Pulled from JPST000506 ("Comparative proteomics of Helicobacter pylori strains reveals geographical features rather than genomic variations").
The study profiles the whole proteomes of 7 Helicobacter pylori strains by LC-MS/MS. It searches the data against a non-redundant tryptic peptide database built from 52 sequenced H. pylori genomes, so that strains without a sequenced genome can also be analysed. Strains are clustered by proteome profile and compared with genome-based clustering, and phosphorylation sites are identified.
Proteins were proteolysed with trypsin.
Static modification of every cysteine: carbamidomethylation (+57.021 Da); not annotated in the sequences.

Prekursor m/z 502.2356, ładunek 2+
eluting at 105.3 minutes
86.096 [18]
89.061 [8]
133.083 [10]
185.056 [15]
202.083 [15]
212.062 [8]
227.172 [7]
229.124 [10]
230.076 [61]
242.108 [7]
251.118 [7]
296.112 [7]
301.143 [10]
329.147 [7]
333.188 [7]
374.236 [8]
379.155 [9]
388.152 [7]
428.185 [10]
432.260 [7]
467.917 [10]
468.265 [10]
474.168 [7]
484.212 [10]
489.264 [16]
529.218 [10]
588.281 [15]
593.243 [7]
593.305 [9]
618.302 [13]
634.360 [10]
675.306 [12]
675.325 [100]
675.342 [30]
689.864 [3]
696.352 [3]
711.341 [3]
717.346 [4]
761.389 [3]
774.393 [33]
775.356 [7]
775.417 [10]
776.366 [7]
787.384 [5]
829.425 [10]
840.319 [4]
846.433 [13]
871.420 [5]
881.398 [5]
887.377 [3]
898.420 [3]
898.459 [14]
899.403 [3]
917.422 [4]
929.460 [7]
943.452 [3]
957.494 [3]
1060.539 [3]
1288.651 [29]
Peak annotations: y3 +NLK (374.24), y4 +D (489.26), y5 +E (618.30), y6 +G (675.33), y7 +V (774.39), b2 +DN (230.08), b3 +V (329.15), y5-NH3^2+ (301.14), y8-NH3 (871.42), b2-H2O (212.06), b8-NH3 (840.32), a2 (202.08), L/I immonium (86.10)
Rank 1: DNVGEDNLK [high]
Modified residues: none
Formula: C40H66N12O18
Calculated monoisotopic mass: 1002.4618 Da
Intensity explained: 44%
Backbone bonds with an ion: 5 of 8
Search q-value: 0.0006
Order not fixed by the main ion series: D1-N2, N7-K9